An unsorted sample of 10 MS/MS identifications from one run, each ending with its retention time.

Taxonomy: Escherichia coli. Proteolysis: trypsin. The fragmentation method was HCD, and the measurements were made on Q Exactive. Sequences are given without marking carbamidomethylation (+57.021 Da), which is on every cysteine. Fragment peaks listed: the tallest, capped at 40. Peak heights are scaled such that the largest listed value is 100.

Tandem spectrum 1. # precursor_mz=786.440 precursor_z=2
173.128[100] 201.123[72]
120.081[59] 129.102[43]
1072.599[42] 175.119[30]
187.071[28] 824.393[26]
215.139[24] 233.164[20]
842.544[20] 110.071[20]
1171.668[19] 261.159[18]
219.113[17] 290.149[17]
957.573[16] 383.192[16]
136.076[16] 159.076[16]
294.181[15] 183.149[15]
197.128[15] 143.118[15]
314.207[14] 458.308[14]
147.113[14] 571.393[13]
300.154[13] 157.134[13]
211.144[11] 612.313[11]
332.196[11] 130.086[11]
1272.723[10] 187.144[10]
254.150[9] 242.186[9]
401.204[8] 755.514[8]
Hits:
  GELTVDDSAIIGIIR (high, 99%)
Peaks accounted for:
159.076	a2
175.119	y1
187.071	b2
300.154	b3
314.207	int(LTV)
383.192	b4-H2O
401.204	b4
458.308	y4
571.393	y5
755.514	y7
842.544	y8
957.573	y9
1072.599	y10
1171.668	y11
1272.723	y12
tR = 75.4 min

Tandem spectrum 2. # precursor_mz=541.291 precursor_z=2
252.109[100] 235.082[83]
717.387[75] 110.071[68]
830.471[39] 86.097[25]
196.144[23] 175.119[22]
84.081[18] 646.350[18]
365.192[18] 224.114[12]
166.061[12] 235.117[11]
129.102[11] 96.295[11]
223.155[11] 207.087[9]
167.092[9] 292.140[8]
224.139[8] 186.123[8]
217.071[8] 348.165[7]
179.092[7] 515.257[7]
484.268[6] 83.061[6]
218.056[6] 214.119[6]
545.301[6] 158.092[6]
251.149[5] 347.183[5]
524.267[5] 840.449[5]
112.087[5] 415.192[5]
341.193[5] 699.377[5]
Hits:
  NHIATLQER (high, 99%)
Peaks accounted for:
86.097	immonium L/I
110.071	immonium H
112.087	immonium R-NH3
158.092	y1-NH3
175.119	y1
223.155	int(HI-CO)
224.114	a2
235.082	b2-NH3
251.149	int(HI)
252.109	b2
347.183	b3-H2O
348.165	b3-NH3
365.192	b3
415.192	y3-NH3
484.268	y8²⁺
545.301	y4
646.350	y5
699.377	y6-H2O
717.387	y6
830.471	y7
tR = 19.3 min

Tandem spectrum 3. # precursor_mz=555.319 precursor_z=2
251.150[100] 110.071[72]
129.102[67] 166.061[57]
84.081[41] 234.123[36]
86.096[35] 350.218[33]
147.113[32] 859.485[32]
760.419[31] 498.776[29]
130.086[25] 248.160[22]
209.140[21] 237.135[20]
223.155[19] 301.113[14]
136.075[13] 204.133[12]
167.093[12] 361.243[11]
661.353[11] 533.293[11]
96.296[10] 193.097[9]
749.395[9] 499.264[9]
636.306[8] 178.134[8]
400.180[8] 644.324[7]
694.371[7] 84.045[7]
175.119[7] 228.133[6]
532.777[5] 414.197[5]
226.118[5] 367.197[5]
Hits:
  IHVVQGDITK (high, 99%)
Peaks accounted for:
84.045	immonium Q-NH3
84.081	immonium K-NH3
86.096	immonium L/I
110.071	immonium H
129.102	y1-H2O
130.086	y1-NH3
147.113	y1
209.140	int(HV-CO)
223.155	a2
228.133	int(VQ)
237.135	int(HV)
248.160	y2
251.150	b2
301.113	int(QGD)
350.218	b3
361.243	y3
400.180	int(VQGD)
414.197	int(QGDI)
498.776	y9²⁺
533.293	y5
644.324	y6-NH3
661.353	y6
749.395	b7
760.419	y7
859.485	y8
tR = 24.3 min

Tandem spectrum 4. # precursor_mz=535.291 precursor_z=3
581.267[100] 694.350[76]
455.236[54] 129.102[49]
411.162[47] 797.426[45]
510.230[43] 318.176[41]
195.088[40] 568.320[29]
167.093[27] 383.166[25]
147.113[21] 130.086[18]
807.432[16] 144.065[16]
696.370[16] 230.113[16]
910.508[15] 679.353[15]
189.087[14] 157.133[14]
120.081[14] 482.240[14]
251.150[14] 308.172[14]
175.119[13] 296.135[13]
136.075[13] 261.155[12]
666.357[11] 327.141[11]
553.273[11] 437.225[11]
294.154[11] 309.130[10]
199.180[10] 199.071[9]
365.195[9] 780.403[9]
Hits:
  DTGHVAIITQLHGNK (high, 99%)
Peaks accounted for:
129.102	y1-H2O
130.086	y1-NH3
147.113	y1
167.093	int(GH-CO)
189.087	a2
195.088	int(GH)
199.071	b2-H2O
230.113	int(TQ)
251.150	int(LH)
261.155	y2
294.154	int(GHV)
296.135	int(TGH)
308.172	int(HVA)
309.130	int(HGN)
318.176	y3
365.195	int(GHVA)
383.166	a4
411.162	b4
437.225	y4-H2O
455.236	y4
510.230	b5
553.273	a6
568.320	y5
581.267	b6
666.357	a7
679.353	y6-NH3
694.350	b7
780.403	y7-NH3
797.426	y7
807.432	b8
910.508	y8
tR = 29.5 min

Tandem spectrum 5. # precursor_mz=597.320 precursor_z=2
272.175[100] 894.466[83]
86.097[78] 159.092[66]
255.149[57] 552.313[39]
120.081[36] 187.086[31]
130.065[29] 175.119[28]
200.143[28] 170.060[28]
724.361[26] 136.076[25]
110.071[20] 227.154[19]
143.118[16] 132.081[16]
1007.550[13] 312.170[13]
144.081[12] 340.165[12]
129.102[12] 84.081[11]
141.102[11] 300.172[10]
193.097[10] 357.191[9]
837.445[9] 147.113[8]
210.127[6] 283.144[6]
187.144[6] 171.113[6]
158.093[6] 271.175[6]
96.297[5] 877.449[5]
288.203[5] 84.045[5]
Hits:
  WIGIGDYTIR (high, 99%)
Peaks accounted for:
86.097	immonium L/I
136.076	immonium Y
143.118	int(IG-CO)
158.093	y1-NH3
159.092	immonium W
171.113	int(IG)
175.119	y1
271.175	y2-NH3
272.175	a2
288.203	y2
300.172	b2
357.191	b3
552.313	y4
724.361	y6
837.445	y7
894.466	y8
1007.550	y9
tR = 63.1 min

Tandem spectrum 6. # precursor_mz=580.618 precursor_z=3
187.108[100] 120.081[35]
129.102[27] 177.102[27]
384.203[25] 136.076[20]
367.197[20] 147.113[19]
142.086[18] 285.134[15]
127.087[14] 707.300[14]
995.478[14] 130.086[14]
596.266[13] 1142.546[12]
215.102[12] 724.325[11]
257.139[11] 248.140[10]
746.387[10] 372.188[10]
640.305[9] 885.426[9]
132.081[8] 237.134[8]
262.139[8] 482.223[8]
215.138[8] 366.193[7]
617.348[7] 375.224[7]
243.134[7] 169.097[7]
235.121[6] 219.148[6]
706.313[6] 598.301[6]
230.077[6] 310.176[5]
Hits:
  DVFVHFSAIQNDGYK (high, 99%)
Peaks accounted for:
120.081	immonium F
129.102	y1-H2O
130.086	y1-NH3
136.076	immonium Y
147.113	y1
187.108	a2
215.102	b2
230.077	int(ND)
237.134	int(VH)
257.139	int(HF-CO)
285.134	int(HF)
310.176	y2
367.197	y3
384.203	int(FVH)
482.223	y4
596.266	y5
598.301	b5
640.305	y11²⁺
706.313	y6-H2O
707.300	y6-NH3
724.325	y6
885.426	b8-H2O
995.478	y9
1142.546	y10
tR = 55.2 min

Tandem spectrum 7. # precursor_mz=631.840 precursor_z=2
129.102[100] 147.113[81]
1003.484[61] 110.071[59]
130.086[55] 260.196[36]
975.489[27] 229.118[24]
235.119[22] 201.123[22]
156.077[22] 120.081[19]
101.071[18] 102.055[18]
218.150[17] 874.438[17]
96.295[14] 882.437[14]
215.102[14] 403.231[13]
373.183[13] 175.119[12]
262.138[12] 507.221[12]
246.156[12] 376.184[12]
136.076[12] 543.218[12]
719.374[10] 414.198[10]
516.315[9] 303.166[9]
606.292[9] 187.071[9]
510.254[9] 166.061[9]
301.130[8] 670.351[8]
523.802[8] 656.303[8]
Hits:
  TDRPVTFGELK (high, 99%)
Peaks accounted for:
102.055	immonium E
120.081	immonium F
129.102	y1-H2O
130.086	y1-NH3
147.113	y1
260.196	y2
373.183	b3
523.802	y9²⁺
670.351	b6
874.438	b8
975.489	a9
1003.484	b9
tR = 30.9 min

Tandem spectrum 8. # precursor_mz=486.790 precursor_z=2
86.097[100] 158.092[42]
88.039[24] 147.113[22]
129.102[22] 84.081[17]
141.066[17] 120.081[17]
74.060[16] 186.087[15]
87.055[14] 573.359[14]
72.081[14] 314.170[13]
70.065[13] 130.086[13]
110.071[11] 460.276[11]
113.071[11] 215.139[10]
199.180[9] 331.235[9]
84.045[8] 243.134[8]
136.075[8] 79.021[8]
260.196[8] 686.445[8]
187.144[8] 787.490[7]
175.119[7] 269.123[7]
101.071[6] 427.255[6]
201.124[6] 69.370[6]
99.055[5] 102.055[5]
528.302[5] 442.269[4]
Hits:
  NATLIEAIK (high, 99%)
Peaks accounted for:
74.060	immonium T
84.045	immonium E-H2O
84.081	immonium K-NH3
86.097	immonium L/I
87.055	a1
102.055	immonium E
129.102	y1-H2O
130.086	y1-NH3
147.113	y1
158.092	a2
186.087	b2
187.144	int(TL-CO)
215.139	int(TL)
243.134	int(IE)
260.196	y2
269.123	b3-H2O
314.170	int(IEA)
331.235	y3
427.255	int(LIEA)
442.269	y4-H2O
460.276	y4
573.359	y5
686.445	y6
787.490	y7
tR = 39.8 min

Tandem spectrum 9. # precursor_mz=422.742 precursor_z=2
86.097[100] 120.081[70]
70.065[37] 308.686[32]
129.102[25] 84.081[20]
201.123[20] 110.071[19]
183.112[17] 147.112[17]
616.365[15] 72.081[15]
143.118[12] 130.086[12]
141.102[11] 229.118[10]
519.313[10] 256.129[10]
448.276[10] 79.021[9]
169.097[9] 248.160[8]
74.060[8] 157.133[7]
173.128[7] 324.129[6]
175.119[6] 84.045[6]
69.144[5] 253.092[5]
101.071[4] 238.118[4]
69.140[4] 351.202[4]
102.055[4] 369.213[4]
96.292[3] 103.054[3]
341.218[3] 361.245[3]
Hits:
  LDPASLTK (high, 99%)
Peaks accounted for:
70.065	immonium P
74.060	immonium T
84.081	immonium K-NH3
86.097	immonium L/I
129.102	y1-H2O
130.086	y1-NH3
141.102	int(PA-CO)
147.112	y1
169.097	int(PA)
201.123	a2
229.118	b2
238.118	int(PAS-H2O)
248.160	y2
256.129	int(PAS)
308.686	y6²⁺
361.245	y3
369.213	int(PASL)
448.276	y4
519.313	y5
616.365	y6
tR = 31.2 min

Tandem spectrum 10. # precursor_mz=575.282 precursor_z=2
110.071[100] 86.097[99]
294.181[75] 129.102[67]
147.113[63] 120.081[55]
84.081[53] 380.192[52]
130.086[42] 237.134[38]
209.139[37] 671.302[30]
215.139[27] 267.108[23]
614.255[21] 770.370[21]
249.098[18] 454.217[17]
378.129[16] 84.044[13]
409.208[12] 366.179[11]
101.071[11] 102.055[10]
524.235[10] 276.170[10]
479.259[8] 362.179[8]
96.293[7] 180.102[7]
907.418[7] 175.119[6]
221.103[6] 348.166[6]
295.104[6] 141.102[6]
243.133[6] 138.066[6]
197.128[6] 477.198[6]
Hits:
  IEHVFDDFK (high, 99%)
Peaks accounted for:
84.044	immonium E-H2O
84.081	immonium K-NH3
86.097	immonium L/I
102.055	immonium E
110.071	immonium H
120.081	immonium F
129.102	y1-H2O
130.086	y1-NH3
147.113	y1
209.139	int(HV-CO)
215.139	a2
237.134	int(HV)
243.133	b2
249.098	int(EH-H2O)
267.108	int(EH)
276.170	y2-H2O
294.181	y2
348.166	int(EHV-H2O)
362.179	b3-H2O
366.179	int(EHV)
378.129	int(FDD)
380.192	b3
409.208	y3
454.217	y7²⁺
477.198	int(VFDD)
479.259	b4
524.235	y4
671.302	y5
770.370	y6
tR = 37.0 min